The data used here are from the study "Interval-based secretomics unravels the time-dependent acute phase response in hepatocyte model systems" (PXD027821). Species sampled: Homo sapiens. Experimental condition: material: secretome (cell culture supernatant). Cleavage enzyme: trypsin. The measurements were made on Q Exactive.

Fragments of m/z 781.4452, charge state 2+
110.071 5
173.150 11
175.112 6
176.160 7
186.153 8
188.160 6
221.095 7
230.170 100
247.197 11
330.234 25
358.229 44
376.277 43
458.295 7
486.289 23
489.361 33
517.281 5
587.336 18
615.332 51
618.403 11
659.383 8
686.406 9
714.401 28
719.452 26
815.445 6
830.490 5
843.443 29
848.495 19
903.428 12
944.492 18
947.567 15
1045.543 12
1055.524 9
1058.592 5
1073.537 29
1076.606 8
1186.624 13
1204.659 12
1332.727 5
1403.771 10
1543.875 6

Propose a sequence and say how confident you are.
* (tmt)-QQEVETELK(tmt) (0.99)

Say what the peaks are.
y1 at 376.277, y2 at 489.361, y3 at 618.403, y4 at 719.452, y5 at 848.495, y6 at 947.567, y7 at 1076.606, y8 at 1204.659, b1 at 358.229, b2 at 486.289, b3 at 615.332, b4 at 714.401, b5 at 843.443, b6 at 944.492, b7 at 1073.537, b8 at 1186.624, y5-H2O at 830.490, y7-H2O at 1058.592, b7-H2O at 1055.524, a1 at 330.234, a2 at 458.295, a3 at 587.336, a4 at 686.406, a5 at 815.445, a7 at 1045.543, cleaved tag at 230.170

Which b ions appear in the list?
b1, b2, b3, b4, b5, b6, b7 and b8.

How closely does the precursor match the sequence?
Using the theoretical m/z of 781.4455, one obtains an error of -0.4 ppm.

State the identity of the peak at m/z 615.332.
At m/z 615.332: b3, corresponding to the first 3 residues (QQE), charge 1+.